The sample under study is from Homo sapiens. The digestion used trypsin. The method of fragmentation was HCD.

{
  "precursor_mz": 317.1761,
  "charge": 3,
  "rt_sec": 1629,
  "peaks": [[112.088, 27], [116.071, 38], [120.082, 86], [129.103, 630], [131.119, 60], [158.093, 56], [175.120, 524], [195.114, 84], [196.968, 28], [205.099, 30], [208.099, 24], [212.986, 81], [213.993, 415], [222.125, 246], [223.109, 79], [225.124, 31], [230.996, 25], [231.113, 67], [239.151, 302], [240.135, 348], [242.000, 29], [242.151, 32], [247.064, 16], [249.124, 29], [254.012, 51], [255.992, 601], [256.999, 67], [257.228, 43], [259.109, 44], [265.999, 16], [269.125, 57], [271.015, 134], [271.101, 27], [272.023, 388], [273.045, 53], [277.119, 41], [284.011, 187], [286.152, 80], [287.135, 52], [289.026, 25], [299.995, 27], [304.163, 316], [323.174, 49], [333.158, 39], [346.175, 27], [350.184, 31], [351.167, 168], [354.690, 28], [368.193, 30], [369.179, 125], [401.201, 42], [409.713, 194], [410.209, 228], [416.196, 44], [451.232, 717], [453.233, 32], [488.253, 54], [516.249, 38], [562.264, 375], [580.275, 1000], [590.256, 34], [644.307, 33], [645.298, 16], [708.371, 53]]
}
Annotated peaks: 175.120 y1, 304.163 y2, 451.232 y3, 580.275 y4, 708.371 y5, 354.690 y5 2+, 242.151 b2, 158.093 y1-NH3, 286.152 y2-H2O, 287.135 y2-NH3, 562.264 y4-H2O, 346.175 y5-NH3 2+, 409.713 y6-H2O 2+, 410.209 y6-NH3 2+, 225.124 b2-NH3, 249.124 int EF-CO, 259.109 int EF-H2O, 277.119 int EF, 112.088 immonium R-NH3, 120.082 immonium F
Putative peptide: LQKEFER (99%)
Calculated monoisotopic mass: 948.5029 Da
Matched intensity: 45%
Protein match: EPM2A-interacting protein 1 (EPM2AIP1, Q7L775)
Residues: 467-473